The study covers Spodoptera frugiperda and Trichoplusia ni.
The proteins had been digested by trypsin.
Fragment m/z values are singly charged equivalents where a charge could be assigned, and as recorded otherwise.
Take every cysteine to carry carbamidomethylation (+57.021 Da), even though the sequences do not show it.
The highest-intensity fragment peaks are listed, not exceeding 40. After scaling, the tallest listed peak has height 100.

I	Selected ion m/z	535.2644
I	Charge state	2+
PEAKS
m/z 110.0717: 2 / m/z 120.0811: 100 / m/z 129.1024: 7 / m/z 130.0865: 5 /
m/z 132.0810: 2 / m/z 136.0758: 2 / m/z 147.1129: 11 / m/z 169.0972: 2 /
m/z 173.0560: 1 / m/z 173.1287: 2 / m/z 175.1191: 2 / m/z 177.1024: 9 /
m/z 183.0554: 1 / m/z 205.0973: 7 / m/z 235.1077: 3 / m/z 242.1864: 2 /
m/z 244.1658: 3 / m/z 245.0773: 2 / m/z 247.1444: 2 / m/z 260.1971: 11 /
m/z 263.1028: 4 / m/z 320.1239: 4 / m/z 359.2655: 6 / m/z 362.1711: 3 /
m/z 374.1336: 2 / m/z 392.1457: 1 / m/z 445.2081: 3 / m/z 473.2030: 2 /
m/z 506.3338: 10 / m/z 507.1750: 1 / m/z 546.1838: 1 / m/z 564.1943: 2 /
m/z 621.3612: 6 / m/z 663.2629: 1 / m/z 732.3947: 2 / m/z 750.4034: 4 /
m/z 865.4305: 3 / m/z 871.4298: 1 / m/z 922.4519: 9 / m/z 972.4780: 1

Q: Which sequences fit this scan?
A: FGDEN(+0.98)FVLK - almost certain

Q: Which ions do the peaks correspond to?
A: 120.0811 is imm F; 129.1024 is y1-H2O; 130.0865 is y1-NH3; 147.1129 is y1; 173.0560 is int. GD; 177.1024 is a2; 205.0973 is b2; 235.1077 is int. N(+0.98)F-CO; 242.1864 is y2-H2O; 245.0773 is int. DE; 247.1444 is int. FV; 260.1971 is y2; 263.1028 is int. N(+0.98)F; 320.1239 is b3; 359.2655 is y3; 362.1711 is int. N(+0.98)FV; 374.1336 is int. EN(+0.98)F-H2O; 392.1457 is int. EN(+0.98)F; 506.3338 is y4; 507.1750 is int. DEN(+0.98)F; 546.1838 is b5-H2O; 564.1943 is b5; 621.3612 is y5; 732.3947 is y6-H2O; 750.4034 is y6; 865.4305 is y7; 922.4519 is y8